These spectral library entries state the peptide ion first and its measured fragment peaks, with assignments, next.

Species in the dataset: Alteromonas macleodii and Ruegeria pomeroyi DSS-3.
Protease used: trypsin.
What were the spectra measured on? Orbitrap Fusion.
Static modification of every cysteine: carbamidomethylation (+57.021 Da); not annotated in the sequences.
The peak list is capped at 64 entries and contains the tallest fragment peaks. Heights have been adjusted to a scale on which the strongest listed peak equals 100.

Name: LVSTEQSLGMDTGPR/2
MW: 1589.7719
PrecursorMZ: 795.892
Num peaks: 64
161.092 4 ST-CO internal
171.076 17 ST-H2O internal
175.119 12 y1+
185.165 82 a2+
187.108 8 VS internal
189.086 8 ST internal
203.103 4 TE-CO internal
212.103 4
213.088 4 TE-H2O internal
213.159 46 b2+
215.102 7
216.100 3
231.097 8 TE internal
240.097 9 EQ-H2O internal
255.145 10 y2-NH3+
258.108 9 EQ internal
272.171 9 y2+
282.108 4
282.181 8 b3-H2O+
300.118 18 STE-H2O internal
300.191 11 b3+
312.166 6 y3-NH3+
318.129 7 STE internal
327.129 6
329.193 14 y3+
335.156 4
359.155 6 TEQ internal
365.218 5
369.179 3
383.228 10 b4-H2O+
385.255 5
413.203 5
428.176 5
430.241 75 y4+
446.188 6 STEQ internal
494.261 4
512.271 5 b5-H2O+
515.206 4
522.250 5 y10-H2O++
530.283 4 b5+
545.266 20 y5+
552.791 4
628.292 3
676.301 14 y6+
716.303 4 y7-NH3+
733.328 100 y7+
846.413 46 y8+
915.427 5 y9-H2O+
933.444 85 y9+
957.493 10
958.494 19
1043.492 8 y10-H2O+
1044.478 21 y10-NH3+
1061.503 52 y10+
1072.535 3
1172.533 7 y11-H2O+
1190.546 31 y11+
1274.584 4
1291.595 20 y12+
1342.616 5
1343.599 4
1360.615 6 y13-H2O+
1361.604 7 y13-NH3+
1378.625 72 y13+
Confidence: 0.99

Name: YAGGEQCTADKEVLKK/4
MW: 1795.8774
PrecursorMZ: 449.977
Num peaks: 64
158.092 8
159.077 12
175.119 44
183.113 10
186.087 9 AGG internal
187.071 17
195.076 8
199.180 44
200.139 9
207.113 100 a2+
226.119 16
227.175 9
230.113 13
235.107 34 b2+
240.098 14
242.186 16
244.093 17 GGE internal
244.129 9
251.167 12
257.197 9 y2-H2O+
275.208 30 y2+
292.129 13 b3+
306.119 9
315.133 11
324.130 11
349.150 12 b4+
388.292 18 y3+
430.268 10 y7++
439.226 9
440.767 11
441.763 15
456.293 30
464.770 8
465.784 21 y8++
472.240 8 DKEV internal
478.193 12 b5+
487.360 13 y4+
495.219 11
513.296 51
516.309 26 y9++
533.301 13
554.257 10
558.184 10
581.313 8
585.334 38
587.323 8 y10-H2O++
588.324 9
596.323 26 y10++
616.409 15 y5+
651.840 26 y11-NH3++
659.366 9
660.359 11 y11++
667.341 21
672.226 87
678.385 9
698.420 46
707.358 10
744.501 13 y6+
769.456 52
781.893 10 y14++
785.310 28
806.475 11
859.525 14 y7+
930.561 10 y8+
Confidence: 0.99